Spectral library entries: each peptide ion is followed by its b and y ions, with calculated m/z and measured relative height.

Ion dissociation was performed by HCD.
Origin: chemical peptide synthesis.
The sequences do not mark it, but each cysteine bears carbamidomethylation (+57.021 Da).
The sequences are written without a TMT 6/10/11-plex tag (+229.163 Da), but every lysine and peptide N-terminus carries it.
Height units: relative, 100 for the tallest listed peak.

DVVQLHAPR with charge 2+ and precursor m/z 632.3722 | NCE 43
175.12 (100) y1+
272.17 (31) y2+
343.21 (15) y3+
345.20 (58) b1+
444.27 (35) b2+
461.27 (5) b6++
480.27 (10) y4+
543.33 (40) b3+
593.35 (7) y5+
671.39 (80) b4+
721.41 (5) y6+
784.48 (34) b5+
820.48 (6) y7+
919.55 (14) y8+
921.54 (6) b6+

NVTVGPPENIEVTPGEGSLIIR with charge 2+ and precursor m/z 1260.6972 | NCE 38
175.12 (22) y1+
288.20 (4) y2+
344.21 (61) b1+
443.28 (47) b2+
514.37 (4) y4+
544.33 (100) b3+
601.40 (4) y5+
643.40 (48) b4+
658.42 (25) y6+
700.42 (53) b5+
797.47 (3) b6+
844.49 (4) y8+
910.99 (14) y17++
941.54 (37) y9+
1023.57 (4) b8+
1042.59 (16) y10+
1137.61 (4) b9+
1141.66 (12) y11+
1270.70 (10) y12+
1383.78 (5) y13+
1497.83 (4) y14+
1723.92 (3) y16+
1820.98 (4) y17+
1878.00 (8) y18+

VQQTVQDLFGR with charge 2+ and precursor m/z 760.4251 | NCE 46
175.12 (54) y1+
232.14 (21) y2+
329.24 (59) b1+
368.19 (3) y6++
379.21 (16) y3+
457.30 (51) b2+
492.29 (100) y4+
585.36 (41) b3+
607.32 (11) y5+
686.40 (45) b4+
735.38 (7) y6+
785.47 (15) b5+
834.45 (7) y7+
913.53 (6) b6+
935.49 (4) y8+
1028.56 (23) b7+
1063.55 (3) y9+
1191.61 (5) y10+

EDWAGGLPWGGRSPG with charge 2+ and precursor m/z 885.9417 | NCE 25
173.09 (8) y2+
260.12 (4) y3+
359.21 (22) b1+
473.25 (7) y5+
474.24 (100) b2+
530.27 (8) y6+
660.32 (15) b3+
716.35 (5) y7+
731.36 (19) b4+
756.38 (35) b12++
788.38 (8) b5+
799.90 (33) b13++
813.40 (42) y8+
845.40 (13) b6+
958.48 (49) b7+
983.51 (6) y10+
1040.53 (17) y11+
1111.56 (12) y12+
1241.62 (4) b9+
1297.64 (30) y13+
1298.64 (33) b10+
1412.67 (4) y14+

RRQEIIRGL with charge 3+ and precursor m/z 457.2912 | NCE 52
132.10 (63) y1+
189.12 (21) y2+
193.64 (12) b1++
271.69 (23) b2++
335.72 (21) b3++
345.22 (88) y3+
400.24 (79) b4++
456.78 (12) b5++
458.31 (100) y4+
513.32 (19) b6++
571.39 (35) y5+
700.44 (19) y6+
828.49 (12) y7+

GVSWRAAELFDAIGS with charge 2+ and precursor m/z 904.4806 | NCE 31
163.07 (1) y2+
276.16 (2) y3+
287.19 (2) b1+
386.26 (3) b2+
473.29 (1) b3+
543.80 (7) b8++
600.34 (4) b9++
673.87 (6) b10++
722.37 (1) y7+
731.39 (100) b11++
766.91 (68) b12++
815.47 (1) b5+
823.45 (49) b13++
851.96 (22) b14++
1086.59 (1) b8+
1199.67 (1) b9+
1346.74 (1) b10+
1461.77 (2) b11+
1532.81 (2) b12+

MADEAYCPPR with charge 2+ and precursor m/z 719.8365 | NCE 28
175.12 (8) y1+
272.17 (3) y2+
361.21 (35) b1+
369.22 (29) y3+
432.25 (13) b2+
529.26 (8) y4+
547.27 (100) b3+
676.32 (30) b4+
692.32 (7) y5+
747.35 (22) b5+
763.36 (29) y6+
892.40 (76) y7+
910.42 (21) b6+
1007.43 (14) y8+
1070.45 (47) b7+
1078.46 (24) y9+

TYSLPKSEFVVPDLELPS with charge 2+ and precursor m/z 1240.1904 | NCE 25
203.10 (10) y2+
316.19 (4) y3+
331.22 (2) b1+
494.28 (1) b2+
581.31 (2) b3+
694.40 (7) b4+
756.43 (2) b9++
770.39 (21) y7+
805.96 (9) b10++
855.50 (46) b11++
869.46 (4) y8+
961.54 (21) b13++
1018.08 (9) b14++
1082.60 (41) b15++
1139.14 (100) b16++
1187.67 (2) b17++
1610.92 (1) b10+
1709.99 (4) b11+

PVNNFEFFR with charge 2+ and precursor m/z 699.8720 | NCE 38
175.12 (100) y1+
322.19 (13) y2+
327.22 (4) b1+
426.29 (30) b2+
469.26 (43) y3+
540.33 (19) b3+
598.30 (6) y4+
654.38 (36) b4+
745.37 (6) y5+
801.45 (15) b5+
859.41 (6) y6+
930.49 (38) b6+
973.45 (11) y7+
1072.52 (9) y8+
1077.56 (15) b7+

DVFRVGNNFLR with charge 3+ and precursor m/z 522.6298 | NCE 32
175.12 (60) y1+
288.20 (4) y2+
345.20 (27) b1+
374.22 (27) b4++
410.23 (2) y7++
423.76 (2) b5++
435.27 (9) y3+
444.27 (41) b2+
452.27 (3) b6++
488.28 (3) y8++
509.29 (18) b7++
549.31 (13) y4+
561.81 (9) y9++
566.31 (100) b8++
591.33 (19) b3+
611.35 (82) y10++
639.84 (96) b9++
663.36 (13) y5+
696.39 (69) b10++
720.38 (57) y6+
819.45 (32) y7+
1131.61 (2) b8+
1278.68 (2) b9+

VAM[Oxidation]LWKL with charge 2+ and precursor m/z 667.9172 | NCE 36
329.24 (100) b1+
400.28 (56) b2+
489.36 (52) y2+
547.31 (21) b3+
602.37 (22) b6++
660.40 (51) b4+
675.44 (56) y3+
788.52 (34) y4+
846.47 (6) b5+
1006.60 (22) y6+

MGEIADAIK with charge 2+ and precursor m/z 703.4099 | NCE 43
361.21 (47) b1+
376.28 (100) y1+
418.23 (26) b2+
489.36 (22) y2+
547.27 (96) b3+
560.40 (56) y3+
660.36 (26) b4+
675.42 (12) y4+
731.40 (13) b5+
746.46 (13) y5+
846.42 (67) b6+
859.55 (5) y6+
917.46 (21) b7+
1030.54 (5) b8+
1045.61 (6) y8+